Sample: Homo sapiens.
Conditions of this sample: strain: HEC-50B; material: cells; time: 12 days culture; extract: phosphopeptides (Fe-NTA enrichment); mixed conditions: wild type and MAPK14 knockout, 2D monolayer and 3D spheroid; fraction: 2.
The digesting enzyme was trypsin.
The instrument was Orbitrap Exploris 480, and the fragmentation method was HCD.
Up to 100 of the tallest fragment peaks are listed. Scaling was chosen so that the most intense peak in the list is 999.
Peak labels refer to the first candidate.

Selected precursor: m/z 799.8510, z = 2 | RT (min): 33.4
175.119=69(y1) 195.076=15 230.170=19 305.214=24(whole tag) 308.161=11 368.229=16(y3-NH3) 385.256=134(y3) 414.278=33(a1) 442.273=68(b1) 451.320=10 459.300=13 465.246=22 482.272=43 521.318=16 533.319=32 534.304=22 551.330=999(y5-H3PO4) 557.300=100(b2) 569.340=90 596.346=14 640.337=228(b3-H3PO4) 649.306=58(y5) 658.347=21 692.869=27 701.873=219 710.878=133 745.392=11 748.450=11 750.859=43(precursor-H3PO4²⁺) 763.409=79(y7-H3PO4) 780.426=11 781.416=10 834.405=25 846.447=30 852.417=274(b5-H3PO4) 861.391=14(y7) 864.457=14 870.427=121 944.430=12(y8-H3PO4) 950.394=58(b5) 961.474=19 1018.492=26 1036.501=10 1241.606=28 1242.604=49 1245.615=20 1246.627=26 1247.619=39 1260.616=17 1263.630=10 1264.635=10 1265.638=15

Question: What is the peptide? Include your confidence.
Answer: (+304.21)-HDT(+79.97)PDPS(+79.97)PLR
P(correct): 99%

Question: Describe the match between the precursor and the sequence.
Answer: That is an error of +0.7 ppm, since the calculated m/z is 799.8504.

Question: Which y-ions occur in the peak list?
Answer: y1, y3, y5 and y7.